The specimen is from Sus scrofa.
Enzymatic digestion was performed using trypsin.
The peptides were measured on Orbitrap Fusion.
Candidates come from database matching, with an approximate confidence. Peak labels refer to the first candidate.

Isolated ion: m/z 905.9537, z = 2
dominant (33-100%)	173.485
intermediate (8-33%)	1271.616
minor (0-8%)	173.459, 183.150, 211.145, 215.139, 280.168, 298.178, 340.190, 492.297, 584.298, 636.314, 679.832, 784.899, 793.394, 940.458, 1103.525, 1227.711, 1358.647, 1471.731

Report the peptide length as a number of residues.
16 amino acid residues.

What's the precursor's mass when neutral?
A neutral mass of 1809.893 Da follows from (m/z − 1.00728) × 2.

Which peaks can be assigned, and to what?
mz,ion
492.297,y4+
793.394,y7+
940.458,y8+
1103.525,y9+
1271.616,y11+
636.314,y11++
1358.647,y12+
679.832,y12++
1471.731,y13+
784.899,y14++
340.190,b3+
215.139,a2+
280.168,internal-PLS-H2O
298.178,internal-PLS

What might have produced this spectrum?
ELPLSPAYFGEDGIFR (99%)

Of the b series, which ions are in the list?
b3.

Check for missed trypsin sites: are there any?
No missed cleavages.